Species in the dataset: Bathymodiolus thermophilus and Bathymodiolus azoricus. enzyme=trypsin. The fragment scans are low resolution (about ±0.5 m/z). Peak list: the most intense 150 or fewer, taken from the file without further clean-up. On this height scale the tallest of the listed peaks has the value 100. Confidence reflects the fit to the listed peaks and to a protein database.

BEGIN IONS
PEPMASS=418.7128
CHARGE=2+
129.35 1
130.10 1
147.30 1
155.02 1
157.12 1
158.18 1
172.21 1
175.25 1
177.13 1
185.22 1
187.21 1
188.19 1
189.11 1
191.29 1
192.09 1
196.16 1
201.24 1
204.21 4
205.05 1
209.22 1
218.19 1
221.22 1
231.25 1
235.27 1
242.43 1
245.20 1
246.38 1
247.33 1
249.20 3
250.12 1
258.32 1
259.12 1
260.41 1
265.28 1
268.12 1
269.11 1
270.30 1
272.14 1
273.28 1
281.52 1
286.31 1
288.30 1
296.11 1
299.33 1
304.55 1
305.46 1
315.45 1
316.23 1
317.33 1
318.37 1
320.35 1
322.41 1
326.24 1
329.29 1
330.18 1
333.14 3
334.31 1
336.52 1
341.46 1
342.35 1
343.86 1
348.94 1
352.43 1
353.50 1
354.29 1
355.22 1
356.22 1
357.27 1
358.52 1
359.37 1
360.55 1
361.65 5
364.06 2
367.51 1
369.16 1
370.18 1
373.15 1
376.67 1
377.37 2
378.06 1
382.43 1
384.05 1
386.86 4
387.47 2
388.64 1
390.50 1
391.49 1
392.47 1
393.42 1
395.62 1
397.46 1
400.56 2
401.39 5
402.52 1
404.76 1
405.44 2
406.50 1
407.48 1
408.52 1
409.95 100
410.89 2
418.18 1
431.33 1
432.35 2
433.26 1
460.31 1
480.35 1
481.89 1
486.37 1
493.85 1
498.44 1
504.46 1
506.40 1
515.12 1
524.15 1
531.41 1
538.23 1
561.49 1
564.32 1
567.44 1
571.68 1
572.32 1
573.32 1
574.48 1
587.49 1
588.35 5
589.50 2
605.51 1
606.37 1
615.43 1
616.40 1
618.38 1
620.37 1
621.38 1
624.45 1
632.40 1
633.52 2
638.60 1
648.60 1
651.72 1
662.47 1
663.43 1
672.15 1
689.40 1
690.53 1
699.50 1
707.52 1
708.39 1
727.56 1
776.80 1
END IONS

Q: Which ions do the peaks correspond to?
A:
  204.21 y2
  333.14 y3
  432.35 y4
  588.35 y6
  249.20 b2
  409.95 prec-H2O++
  433.26 y4 iso1
  589.50 y6 iso1

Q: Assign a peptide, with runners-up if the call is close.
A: M[+15.9949]TGVVEGK
Probability: 99%